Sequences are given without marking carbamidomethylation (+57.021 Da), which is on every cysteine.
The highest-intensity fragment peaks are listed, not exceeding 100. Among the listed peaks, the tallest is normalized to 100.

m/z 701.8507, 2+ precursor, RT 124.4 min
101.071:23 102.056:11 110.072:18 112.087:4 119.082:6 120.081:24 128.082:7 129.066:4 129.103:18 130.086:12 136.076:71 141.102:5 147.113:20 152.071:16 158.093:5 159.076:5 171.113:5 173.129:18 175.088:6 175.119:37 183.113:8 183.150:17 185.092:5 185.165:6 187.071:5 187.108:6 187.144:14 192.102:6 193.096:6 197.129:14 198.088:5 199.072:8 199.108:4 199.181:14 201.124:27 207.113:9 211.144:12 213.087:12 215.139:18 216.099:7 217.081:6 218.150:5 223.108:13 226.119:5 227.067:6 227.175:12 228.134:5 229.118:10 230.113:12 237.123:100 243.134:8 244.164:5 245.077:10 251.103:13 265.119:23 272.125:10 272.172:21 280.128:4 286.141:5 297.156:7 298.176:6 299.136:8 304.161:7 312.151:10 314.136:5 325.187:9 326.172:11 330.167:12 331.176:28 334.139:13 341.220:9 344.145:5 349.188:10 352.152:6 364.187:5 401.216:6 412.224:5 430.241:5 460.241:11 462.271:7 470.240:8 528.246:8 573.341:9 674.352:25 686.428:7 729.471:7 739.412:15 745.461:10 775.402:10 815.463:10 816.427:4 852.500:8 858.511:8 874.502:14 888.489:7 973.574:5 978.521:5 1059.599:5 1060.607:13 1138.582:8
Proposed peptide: TYSYLTPDLW(ox)K
Chance of being right: 90%
Formula: C67H95N13O20
Mass error: +3.7 ppm
Share of listed intensity explained: 33%
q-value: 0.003
Measured neutral mass: 1401.687 Da
Stretches of unproven order: T1-Y2, P7-D8
Peak assignments:
y1	147.11
y2	349.19
y3	462.27
y5	674.35
y6	775.40
y7	888.49
y9	1138.58
b2	265.12
b3	352.15
y1-18	129.10
y1-17	130.09
y2-18	331.18
b3-18	334.14
a2	237.12
int. TPD	314.14
int. PDL	326.17
int. SYL	364.19
int. PDLW(ox)	528.25
immonium Y	136.08

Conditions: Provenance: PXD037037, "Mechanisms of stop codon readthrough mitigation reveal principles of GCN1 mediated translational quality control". The study's record names Caenorhabditis elegans and Homo sapiens. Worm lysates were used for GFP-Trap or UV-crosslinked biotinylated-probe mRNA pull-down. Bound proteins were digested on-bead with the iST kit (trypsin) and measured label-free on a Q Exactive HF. Proteolytic enzyme: trypsin. The instrument was Q Exactive HF, and the fragmentation method was HCD.